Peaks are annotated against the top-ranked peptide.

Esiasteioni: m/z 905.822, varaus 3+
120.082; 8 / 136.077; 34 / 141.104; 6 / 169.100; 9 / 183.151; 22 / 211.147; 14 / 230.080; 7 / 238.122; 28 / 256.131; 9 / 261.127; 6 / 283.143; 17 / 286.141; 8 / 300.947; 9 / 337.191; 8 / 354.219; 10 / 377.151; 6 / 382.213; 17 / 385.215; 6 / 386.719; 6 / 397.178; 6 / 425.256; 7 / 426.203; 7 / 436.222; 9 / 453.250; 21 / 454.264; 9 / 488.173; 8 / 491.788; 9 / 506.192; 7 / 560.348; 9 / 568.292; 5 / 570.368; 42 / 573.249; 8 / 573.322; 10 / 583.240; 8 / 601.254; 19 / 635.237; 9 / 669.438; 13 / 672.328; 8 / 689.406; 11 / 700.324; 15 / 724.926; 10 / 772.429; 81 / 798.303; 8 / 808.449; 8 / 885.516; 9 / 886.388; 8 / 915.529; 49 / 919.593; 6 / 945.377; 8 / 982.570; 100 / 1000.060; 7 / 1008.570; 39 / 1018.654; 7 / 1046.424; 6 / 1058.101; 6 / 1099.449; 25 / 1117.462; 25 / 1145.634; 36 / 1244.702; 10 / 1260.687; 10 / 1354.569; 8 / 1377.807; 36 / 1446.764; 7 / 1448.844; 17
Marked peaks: {"y5": 570.368, "y6": 669.438, "y9": 1018.654, "y12": 1377.807, "y12^2+": 689.406, "y13": 1448.844, "y13^2+": 724.926, "y17^2+": 915.529, "y18^2+": 1008.570, "y19^2+": 1058.101, "b5": 488.173, "b6": 601.254, "b7": 700.324, "y18-17^2+": 1000.060, "b6-18": 583.240, "a7": 672.328, "internal PAN": 283.143, "internal DGL": 286.141, "internal PANV": 382.213, "internal DGLV": 385.215, "internal PANVA": 453.250, "immonium F": 120.082}
Top hit: ADEDGLVWPANVAPFDVHIVPVNIK
Conf.: 90%
Modifications: none
Elemental formula: C126H191N31O36
Calculated monoisotopic mass: 2714.4068 Da
Matched intensity: 37%
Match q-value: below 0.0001
Protein's organism: Leuconostoc gelidum
Stretches of unproven order: A1-G5, P9-V12, P14-D16, V17-I19, P21-K25
Apparently also in the isolation window: DGGFEEYFTAPASVVYPIPDNVSLK, charge 3, m/z 905.79; its peaks: b3 230.080, b4 377.151, b5 506.192, y5 560.348, b6 635.237, y7 772.429, b7 798.303, y8 885.516, b8 945.377, y9 982.570, b9 1046.424, b10 1117.462, y10 1145.634, y11 1244.702

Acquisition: Proteolysis: trypsin. MS instrument: Q Exactive HF-X | fragmentation: HCD.